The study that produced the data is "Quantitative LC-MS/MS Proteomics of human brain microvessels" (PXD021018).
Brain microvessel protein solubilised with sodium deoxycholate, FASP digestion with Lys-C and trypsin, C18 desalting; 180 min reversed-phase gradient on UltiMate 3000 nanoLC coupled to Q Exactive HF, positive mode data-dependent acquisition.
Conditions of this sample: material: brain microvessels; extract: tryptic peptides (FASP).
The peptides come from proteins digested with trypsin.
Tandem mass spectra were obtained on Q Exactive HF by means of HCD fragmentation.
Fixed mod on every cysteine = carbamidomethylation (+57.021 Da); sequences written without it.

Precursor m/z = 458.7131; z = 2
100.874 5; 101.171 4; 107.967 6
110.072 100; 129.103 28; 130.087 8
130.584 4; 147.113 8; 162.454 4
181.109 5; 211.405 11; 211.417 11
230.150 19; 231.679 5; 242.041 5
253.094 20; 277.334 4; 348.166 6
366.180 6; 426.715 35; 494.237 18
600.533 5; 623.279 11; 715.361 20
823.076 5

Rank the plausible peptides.
1. HDLQEM[+15.9949]K | 99%

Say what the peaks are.
147.113 y1; 253.094 b2; 366.180 b3; 494.237 b4; 623.279 b5; 129.103 y1-H2O; 130.087 y1-NH3; 230.150 y2-CH4SO; 715.361 y6-CH4SO; 348.166 b3-H2O; 426.715 p-CH4SO²⁺; 110.072 immonium H

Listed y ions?
y1.